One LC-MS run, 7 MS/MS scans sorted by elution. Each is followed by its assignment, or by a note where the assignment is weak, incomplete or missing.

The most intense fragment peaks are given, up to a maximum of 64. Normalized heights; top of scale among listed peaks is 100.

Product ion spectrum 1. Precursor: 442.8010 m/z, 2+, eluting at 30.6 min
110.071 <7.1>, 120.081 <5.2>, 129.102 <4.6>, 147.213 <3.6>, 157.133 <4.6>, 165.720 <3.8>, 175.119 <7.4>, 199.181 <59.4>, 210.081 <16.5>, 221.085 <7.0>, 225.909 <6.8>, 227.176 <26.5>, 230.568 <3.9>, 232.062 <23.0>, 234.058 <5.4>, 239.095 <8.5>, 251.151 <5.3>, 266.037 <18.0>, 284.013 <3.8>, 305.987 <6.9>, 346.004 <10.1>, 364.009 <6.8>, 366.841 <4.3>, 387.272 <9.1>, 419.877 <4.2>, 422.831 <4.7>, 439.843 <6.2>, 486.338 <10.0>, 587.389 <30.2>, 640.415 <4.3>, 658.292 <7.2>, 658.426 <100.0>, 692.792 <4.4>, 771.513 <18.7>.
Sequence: LLATVVLR
Assignment confidence: very high
Calculated mass: 883.5855 Da | Error: +2.2 ppm | Matched intensity: 59% | Precursor neutral mass: 883.587 Da
Identified fragments: {"175.12": "y1", "199.18": "a2", "227.18": "b2", "387.27": "y3", "486.34": "y4", "587.39": "y5", "640.42": "y6-H2O", "658.43": "y6", "771.51": "y7"}

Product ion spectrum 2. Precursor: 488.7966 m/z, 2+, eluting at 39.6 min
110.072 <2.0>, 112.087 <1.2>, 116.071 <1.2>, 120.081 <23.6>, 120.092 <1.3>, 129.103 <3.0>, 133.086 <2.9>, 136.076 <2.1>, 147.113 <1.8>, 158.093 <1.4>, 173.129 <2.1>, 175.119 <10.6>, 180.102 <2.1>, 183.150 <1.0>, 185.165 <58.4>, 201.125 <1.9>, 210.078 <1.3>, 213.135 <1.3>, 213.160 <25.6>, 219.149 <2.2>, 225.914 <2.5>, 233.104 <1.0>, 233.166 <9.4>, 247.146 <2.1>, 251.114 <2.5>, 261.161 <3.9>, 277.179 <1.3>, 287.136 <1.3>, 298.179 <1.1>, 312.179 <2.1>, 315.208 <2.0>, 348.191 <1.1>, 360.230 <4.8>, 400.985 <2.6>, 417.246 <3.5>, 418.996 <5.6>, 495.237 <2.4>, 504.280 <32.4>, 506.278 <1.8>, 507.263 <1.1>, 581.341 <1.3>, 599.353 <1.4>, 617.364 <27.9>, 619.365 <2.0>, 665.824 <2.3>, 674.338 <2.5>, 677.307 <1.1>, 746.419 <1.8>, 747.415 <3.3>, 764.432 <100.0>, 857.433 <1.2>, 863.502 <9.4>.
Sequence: no reliable match
Precursor neutral mass: 975.579 Da

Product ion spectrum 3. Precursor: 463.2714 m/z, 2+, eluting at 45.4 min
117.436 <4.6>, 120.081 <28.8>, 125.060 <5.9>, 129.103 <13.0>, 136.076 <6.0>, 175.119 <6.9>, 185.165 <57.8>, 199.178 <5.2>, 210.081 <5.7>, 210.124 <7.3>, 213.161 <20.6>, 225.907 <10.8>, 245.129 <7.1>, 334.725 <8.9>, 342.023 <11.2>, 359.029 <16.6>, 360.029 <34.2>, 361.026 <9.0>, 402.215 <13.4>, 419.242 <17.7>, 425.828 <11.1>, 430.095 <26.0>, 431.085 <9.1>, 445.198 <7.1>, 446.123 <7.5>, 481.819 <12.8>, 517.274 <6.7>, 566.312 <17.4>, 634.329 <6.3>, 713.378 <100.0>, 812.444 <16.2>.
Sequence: no reliable match
Precursor neutral mass: 924.528 Da

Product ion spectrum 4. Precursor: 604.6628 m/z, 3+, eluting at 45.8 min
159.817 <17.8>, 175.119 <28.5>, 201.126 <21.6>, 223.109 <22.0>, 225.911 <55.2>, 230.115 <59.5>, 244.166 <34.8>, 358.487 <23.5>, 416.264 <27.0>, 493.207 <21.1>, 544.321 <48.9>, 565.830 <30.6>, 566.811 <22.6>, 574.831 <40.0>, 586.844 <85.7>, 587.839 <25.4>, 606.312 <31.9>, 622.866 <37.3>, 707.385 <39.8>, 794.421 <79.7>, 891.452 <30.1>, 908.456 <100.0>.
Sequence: TQLYTALLNSYQQLR
Assignment confidence: very high
Calculated mass: 1810.9577 Da | Error: +4.9 ppm | Matched intensity: 46% | Precursor neutral mass: 1810.967 Da
Identified fragments: {"175.12": "y1", "230.12": "b2", "416.26": "y3", "493.21": "int. NSYQ", "544.32": "y4", "707.39": "y5", "794.42": "y6", "908.46": "y7"}

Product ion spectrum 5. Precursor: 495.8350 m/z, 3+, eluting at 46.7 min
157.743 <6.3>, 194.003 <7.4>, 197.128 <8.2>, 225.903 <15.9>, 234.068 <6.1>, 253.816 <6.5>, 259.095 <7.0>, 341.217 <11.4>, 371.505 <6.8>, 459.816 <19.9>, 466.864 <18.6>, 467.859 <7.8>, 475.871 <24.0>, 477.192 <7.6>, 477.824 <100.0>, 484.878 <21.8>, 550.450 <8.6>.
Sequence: none found
Precursor neutral mass: 1484.483 Da

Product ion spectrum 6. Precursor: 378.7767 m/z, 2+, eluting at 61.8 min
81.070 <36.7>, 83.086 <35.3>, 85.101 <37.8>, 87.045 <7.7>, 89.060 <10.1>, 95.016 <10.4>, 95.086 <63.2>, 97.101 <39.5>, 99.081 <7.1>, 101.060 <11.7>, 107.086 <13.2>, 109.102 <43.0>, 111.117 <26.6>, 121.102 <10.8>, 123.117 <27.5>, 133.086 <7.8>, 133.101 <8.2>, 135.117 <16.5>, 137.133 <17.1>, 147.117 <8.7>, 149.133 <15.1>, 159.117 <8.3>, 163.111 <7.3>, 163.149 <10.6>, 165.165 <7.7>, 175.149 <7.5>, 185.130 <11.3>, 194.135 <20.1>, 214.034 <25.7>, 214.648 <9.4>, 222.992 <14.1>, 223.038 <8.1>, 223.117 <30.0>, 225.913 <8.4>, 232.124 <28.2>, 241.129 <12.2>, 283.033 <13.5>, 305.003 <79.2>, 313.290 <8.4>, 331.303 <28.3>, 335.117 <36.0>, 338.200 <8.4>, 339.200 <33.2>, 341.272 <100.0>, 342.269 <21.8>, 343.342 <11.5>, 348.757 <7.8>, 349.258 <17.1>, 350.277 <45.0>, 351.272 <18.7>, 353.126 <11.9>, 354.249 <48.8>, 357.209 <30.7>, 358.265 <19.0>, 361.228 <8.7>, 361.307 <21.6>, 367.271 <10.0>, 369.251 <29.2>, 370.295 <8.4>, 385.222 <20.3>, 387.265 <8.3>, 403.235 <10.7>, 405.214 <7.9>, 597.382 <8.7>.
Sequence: unknown
Precursor neutral mass: 755.539 Da

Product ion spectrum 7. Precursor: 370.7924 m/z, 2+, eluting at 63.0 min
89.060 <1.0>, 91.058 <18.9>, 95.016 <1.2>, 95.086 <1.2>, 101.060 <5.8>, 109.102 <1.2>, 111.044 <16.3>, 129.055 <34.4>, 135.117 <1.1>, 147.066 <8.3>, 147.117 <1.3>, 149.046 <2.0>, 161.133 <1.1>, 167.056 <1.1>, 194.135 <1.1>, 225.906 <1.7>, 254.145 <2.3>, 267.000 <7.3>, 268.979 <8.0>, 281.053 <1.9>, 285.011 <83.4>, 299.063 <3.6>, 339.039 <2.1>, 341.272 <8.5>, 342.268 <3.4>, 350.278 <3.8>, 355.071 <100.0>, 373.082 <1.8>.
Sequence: not identified
Precursor neutral mass: 739.570 Da

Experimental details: The study profiles lysine acetylation across the proteome of the Acinetobacter baumannii phage vB_AbaM_DLP3. It compares purified phage particles with phage-infected host cells sampled 15 minutes after infection, and tests several protein solubilisation methods (urea, RapiGest, deoxycholate) to improve coverage. For digestion, trypsin was used. Precursors were fragmented using HCD; instrument: Q Exactive HF.